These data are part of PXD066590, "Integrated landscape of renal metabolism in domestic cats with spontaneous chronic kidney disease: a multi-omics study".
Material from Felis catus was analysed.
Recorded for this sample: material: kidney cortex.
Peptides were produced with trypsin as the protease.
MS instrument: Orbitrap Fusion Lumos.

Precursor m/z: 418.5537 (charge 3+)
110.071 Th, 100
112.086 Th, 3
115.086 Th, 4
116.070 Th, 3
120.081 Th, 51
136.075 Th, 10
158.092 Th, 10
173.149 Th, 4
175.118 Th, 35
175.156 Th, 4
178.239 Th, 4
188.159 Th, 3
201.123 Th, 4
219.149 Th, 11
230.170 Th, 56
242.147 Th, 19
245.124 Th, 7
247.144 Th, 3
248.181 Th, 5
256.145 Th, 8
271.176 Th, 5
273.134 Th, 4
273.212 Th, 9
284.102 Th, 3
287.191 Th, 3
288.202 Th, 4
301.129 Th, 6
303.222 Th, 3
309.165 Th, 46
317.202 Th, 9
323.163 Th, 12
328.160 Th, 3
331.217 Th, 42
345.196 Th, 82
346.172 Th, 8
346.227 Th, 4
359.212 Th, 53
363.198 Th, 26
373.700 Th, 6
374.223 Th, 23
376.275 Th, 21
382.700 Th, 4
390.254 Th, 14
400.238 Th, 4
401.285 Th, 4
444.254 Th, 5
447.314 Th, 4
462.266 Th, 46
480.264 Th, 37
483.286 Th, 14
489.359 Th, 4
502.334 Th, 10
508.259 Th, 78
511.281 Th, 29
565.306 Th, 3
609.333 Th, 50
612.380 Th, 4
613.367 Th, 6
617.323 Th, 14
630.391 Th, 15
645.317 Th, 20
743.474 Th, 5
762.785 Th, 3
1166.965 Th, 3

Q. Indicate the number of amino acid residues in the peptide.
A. The peptide is 8 residues long.

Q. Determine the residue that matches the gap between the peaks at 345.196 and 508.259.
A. A difference of 163.063 is observed; it matches tyrosine (Y), residue mass 163.063.

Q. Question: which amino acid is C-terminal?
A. R = arginine.

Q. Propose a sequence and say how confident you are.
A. (+229.16)-DYHFVTSR [99%]

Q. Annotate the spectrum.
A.
110.071  imm. H
112.086  imm. R-NH3
120.081  imm. F
136.075  imm. Y
158.092  y1-NH3
175.118  y1
201.123  VT internal
219.149  FV-CO internal
230.170  tag ion
245.124  y2-NH3
247.144  FV internal
273.134  YH-CO internal
301.129  YH internal
317.202  a1
323.163  b3(2+)
345.196  b1
346.172  y3-NH3
363.198  y3
373.700  y6(2+)
444.254  y4-H2O
462.266  y4
480.264  a2
508.259  b2
609.333  y5
617.323  a3
645.317  b3

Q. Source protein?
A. Disks large homolog 1 (DLG1, A0ABI7X870), residues 794 to 801.

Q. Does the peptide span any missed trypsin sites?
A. Missed sites: 0.

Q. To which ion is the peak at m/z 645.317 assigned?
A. What appears at m/z 645.317 is b3, namely the first 3 residues (DYH), charge 1+.

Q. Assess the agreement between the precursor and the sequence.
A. The computed m/z is 418.5541; the error is therefore -0.8 ppm.